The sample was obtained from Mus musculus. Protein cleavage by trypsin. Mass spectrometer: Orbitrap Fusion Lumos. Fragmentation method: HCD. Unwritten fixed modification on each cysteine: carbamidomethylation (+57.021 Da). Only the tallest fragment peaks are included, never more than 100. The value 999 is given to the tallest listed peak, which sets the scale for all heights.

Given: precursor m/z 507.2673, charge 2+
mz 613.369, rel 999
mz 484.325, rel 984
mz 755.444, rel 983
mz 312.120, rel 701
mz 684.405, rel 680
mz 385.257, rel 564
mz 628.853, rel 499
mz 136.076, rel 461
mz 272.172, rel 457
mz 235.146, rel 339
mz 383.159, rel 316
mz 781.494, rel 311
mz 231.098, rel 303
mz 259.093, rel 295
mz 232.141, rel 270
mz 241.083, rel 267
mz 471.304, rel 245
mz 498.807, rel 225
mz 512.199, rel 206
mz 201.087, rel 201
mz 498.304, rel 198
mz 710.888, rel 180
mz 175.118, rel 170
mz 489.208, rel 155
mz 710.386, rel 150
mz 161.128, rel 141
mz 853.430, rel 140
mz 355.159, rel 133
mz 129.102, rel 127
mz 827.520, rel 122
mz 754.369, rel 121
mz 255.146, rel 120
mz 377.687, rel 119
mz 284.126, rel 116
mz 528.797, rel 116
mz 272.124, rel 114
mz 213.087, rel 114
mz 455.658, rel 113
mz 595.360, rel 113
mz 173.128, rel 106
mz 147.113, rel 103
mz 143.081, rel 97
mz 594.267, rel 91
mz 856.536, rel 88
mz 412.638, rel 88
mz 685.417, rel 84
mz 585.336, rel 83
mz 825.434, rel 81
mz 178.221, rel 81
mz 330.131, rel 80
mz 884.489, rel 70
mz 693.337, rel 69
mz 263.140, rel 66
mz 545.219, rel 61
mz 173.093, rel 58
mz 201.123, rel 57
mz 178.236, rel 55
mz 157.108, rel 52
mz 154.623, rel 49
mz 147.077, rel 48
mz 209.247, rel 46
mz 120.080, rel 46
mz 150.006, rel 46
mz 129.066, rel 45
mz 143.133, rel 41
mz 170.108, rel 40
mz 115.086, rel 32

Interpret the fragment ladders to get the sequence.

The precursor sits at m/z 507.2673 with charge 2+, so the neutral mass is 1012.520 Da.

y ladder (C-terminus first), start = water + proton (19.018):
y1 175.118: +156.100 = R
y2 272.172: +97.054 = P
y3 385.257: +113.085 = L/I
y4 484.325: +99.068 = V
y5 613.369: +129.044 = E
y6 684.405: +71.036 = A
y7 755.444: +71.039 = A
y8 884.489: +129.045 = E
Gap from the last y ion to MH+: 129.04 = E

Here is the b series, read from the N-terminus and starting from a proton (1.007):
b2 259.093: +258.086 = a mass that would fit E + E
b3 330.131: +71.038 = A

The matched peptide is EEAAEVLPR, calculated mass 1012.519 Da. The mass differences alone cannot distinguish L from I.

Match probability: 99%
Ion assignments: 115.086 = int(AA-28); 143.081 = int(AA); 157.108 = y1-18; 173.093 = int(EA-28); 175.118 = y1; 201.087 = int(EA); 231.098 = a2; 241.083 = b2-18; 255.146 = y2-17; 259.093 = b2; 272.124 = int(EAA); 272.172 = y2; 312.120 = b3-18; 330.131 = b3; 383.159 = b4-18; 385.257 = y3; 484.325 = y4; 512.199 = b5-18; 595.360 = y5-18; 613.369 = y5; 684.405 = y6; 755.444 = y7; 884.489 = y8